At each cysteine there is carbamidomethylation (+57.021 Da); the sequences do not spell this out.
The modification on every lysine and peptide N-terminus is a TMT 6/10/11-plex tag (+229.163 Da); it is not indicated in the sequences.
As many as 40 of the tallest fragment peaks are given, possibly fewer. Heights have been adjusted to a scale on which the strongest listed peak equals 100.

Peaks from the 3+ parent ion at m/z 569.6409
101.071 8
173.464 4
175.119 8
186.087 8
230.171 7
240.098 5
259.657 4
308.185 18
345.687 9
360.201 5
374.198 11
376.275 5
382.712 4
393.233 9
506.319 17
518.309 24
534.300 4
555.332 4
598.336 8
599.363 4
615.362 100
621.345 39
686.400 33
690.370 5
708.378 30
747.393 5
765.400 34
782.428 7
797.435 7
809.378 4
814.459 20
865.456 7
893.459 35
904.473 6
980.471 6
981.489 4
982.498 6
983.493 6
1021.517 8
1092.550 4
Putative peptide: YIDSGQQAPPVFR, very high, 99%
Chemical formula: C75[13C]4H120N19[15N]O22; Monoisotopic mass: 1705.8991 Da; Precursor mass error: +1.1 ppm; Share of listed intensity explained: 81%; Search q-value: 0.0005; Observed mass: 1705.901 Da
Identified fragments:
- imm(Q), 101.071
- y1, 175.119
- int. GQ, 186.087
- tag ion, 230.171
- y4²⁺, 259.657
- y5²⁺, 308.185
- b1, 393.233
- b2, 506.319
- y4, 518.309
- y5-NH3, 598.336
- y5, 615.362
- b3, 621.345
- y6, 686.400
- b4-H2O, 690.370
- b4, 708.378
- b5-H2O, 747.393
- b5, 765.400
- y7-NH3, 797.435
- y7, 814.459
- b6, 893.459
- b7, 1021.517
- b8, 1092.550

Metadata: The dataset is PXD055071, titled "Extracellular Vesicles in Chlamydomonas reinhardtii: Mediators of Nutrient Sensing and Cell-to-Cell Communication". Biological source: Chlamydomonas reinhardtii. Proteolysis was carried out with trypsin. For these measurements the instrument was Orbitrap Fusion and fragmentation was done by HCD.